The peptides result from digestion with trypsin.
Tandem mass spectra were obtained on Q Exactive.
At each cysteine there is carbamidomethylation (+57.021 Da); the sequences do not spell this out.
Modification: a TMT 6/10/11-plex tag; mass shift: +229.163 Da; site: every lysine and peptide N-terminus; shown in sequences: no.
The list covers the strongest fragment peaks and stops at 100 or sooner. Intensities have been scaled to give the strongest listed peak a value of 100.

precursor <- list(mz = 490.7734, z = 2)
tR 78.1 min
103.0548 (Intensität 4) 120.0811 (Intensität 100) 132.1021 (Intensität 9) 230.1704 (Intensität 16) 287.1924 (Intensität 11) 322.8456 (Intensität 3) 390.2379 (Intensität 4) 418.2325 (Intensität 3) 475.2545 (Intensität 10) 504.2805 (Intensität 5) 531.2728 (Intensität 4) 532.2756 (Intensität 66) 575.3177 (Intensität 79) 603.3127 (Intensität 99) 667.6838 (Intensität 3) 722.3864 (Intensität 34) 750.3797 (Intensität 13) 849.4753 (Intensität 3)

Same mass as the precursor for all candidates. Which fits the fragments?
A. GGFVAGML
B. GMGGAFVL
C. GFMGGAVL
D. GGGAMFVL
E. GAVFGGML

B

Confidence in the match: high, 99%
Annotation: Imm-F = 120.0811, y1 = 132.1021, tag ion = 230.1704, b1 = 287.1924, a2 = 390.2379, b2 = 418.2325, b3 = 475.2545, a4 = 504.2805, b4 = 532.2756, a5 = 575.3177, b5 = 603.3127, a6 = 722.3864, b6 = 750.3797